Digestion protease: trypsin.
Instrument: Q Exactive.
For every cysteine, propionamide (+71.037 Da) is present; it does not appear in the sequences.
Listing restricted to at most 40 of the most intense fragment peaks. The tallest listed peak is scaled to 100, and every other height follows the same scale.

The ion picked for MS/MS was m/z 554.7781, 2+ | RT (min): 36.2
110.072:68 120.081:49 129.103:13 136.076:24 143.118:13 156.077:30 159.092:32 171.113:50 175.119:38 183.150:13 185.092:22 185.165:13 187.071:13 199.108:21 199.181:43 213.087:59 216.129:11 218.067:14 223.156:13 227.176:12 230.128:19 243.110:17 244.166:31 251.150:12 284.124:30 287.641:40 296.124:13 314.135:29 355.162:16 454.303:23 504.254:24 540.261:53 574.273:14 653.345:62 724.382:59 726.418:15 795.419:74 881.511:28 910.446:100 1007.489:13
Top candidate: TPDAALSFMR (firm, 99%)
Elemental formula: C48H77N13O15S | Explained intensity: 58% | Measured neutral mass: 1107.542 Da
Identified fragments: 175.119 is y1, 540.261 is y4, 653.345 is y5, 724.382 is y6, 795.419 is y7, 910.446 is y8, 504.254 is y9^2, 199.108 is b2, 314.135 is b3, 296.124 is b3-H2O, 171.113 is a2, 185.092 is internal-PD-CO, 187.071 is internal-DA, 213.087 is internal-PD, 284.124 is internal-PDA, 355.162 is internal-PDAA, 120.081 is immonium F